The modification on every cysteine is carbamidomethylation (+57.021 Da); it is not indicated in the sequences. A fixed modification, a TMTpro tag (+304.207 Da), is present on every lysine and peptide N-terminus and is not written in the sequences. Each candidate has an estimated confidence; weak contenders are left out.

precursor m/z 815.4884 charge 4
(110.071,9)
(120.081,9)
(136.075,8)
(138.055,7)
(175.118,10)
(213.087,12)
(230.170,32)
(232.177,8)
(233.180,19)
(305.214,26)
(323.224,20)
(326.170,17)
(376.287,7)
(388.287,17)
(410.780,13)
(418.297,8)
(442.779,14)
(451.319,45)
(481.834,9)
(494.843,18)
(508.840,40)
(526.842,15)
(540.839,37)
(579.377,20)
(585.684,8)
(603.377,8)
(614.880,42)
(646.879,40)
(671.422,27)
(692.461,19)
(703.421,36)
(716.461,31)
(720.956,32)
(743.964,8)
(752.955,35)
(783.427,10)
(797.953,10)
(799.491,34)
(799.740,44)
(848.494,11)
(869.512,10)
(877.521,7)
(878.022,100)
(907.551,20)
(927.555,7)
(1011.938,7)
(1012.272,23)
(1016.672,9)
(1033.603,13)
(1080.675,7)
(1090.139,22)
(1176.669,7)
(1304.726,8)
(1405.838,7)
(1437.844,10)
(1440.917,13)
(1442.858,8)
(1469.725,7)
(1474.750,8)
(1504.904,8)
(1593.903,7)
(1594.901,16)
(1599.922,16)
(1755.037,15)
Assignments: y1 +K (451.319); y2 +Q (579.377); y3 +L (692.461); y5 +SQ (907.551); y7++ +FK (743.964); y10 +PGN (1755.037); y10++ (878.022); y10+++ (585.684); y11++ +V (927.555); y14++ +PDL (1090.139); b2++ +M[Oxidation]K (442.779); b4 +PV (1080.675); b4++ (540.839); b6++ +PD (646.879); b7 +L (1405.838); b7++ (703.421); b8 +V (1504.904); b8++ (752.955); y10-NH3++ (869.512); b4-CH4SO (1016.672); precursor-CH4SO++++ (799.491); int(PDL) (326.170); int(PGNFK) (848.494); imm(F) (120.081); cleaved tag (305.214); precursor-CH4SO++++ M+1 (799.740)
Putative IDs:
#1 M[Oxidation]KPVPDLVPGNFKSQLQK (high)
Chemical formula: C124[13C]28H252N28[15N]8O38S
Mass error: -2.2 ppm
Explained intensity: 52%
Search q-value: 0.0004
From protein: Fibrinogen alpha chain (FGA, P02671)
Protein positions: 226-243
Precursor neutral mass: 3257.924 Da
Order not fixed by the main ion series: M1-K2, P3-V4, P5-D6, P9-N11, F12-K13, S14-Q15

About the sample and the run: Organism(s): Homo sapiens. Digestion protease: trypsin. Instrument: Orbitrap Exploris 480 (fragmentation by HCD).